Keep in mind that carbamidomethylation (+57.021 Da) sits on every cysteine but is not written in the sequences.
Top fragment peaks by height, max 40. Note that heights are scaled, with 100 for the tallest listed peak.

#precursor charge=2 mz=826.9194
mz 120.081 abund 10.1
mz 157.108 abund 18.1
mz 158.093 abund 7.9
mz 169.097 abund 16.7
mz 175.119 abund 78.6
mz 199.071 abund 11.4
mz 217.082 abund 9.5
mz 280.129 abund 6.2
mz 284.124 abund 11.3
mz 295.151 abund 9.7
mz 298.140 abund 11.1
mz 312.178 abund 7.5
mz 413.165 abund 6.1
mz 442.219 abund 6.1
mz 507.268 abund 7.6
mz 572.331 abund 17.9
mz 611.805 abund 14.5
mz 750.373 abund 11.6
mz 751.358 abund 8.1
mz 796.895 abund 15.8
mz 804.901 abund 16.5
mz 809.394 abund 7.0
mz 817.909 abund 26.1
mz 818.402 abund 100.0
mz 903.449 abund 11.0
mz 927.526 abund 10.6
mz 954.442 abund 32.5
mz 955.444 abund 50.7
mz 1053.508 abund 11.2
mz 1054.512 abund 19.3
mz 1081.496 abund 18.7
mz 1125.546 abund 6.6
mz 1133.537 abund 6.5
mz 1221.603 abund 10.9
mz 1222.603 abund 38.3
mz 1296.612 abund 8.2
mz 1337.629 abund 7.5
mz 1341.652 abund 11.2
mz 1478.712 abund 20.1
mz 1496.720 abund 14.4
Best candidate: RTVYTEAMEIFHR
Match confidence: fairly high
Monoisotopic mass: 1651.8141 Da; Share of listed intensity explained: 54%; Bonds covered: 7 of 12; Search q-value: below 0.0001; Taxon: Myxococcus xanthus; Order not fixed by the main ion series: T2-V3, T5-E6, A7-E9, I10-F11
Peak annotations:
* 818.402 = precursor-NH3²⁺
* 175.119 = y1
* 817.909 = precursor-H2O²⁺
* 1478.712 = b12
* 1081.496 = b9
* 157.108 = y1-H2O
* 572.331 = y4
* 1496.720 = y12
* 750.373 = b6
* 1341.652 = b11
* 903.449 = y7
* 120.081 = imm. F
* 295.151 = y2-NH3
* 1296.612 = y10
* 158.093 = y1-NH3
* 312.178 = y2
* 1133.537 = y9
* 442.219 = y3-NH3
Looks chimeric with: ESVDPAVGFQDFQGR, charge 2, m/z 826.39; its peaks: b2 217.082, y4 507.268, y8 954.442, y9 1053.508, y11 1221.603

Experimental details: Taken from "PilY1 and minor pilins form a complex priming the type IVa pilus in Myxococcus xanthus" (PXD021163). The sample comes from Myxococcus xanthus DK 1622. Cells lysed in 2% SLS at 95 °C, reduced (TCEP), alkylated (iodoacetamide), acetone precipitated, trypsin digested, C18 desalted; nanoLC C18 120 min gradient on Q Exactive Plus, data-dependent MS/MS, label-free quantification (iBAQ). Conditions of this sample: strain: DK1622 derivative. The proteins underwent trypsin digestion.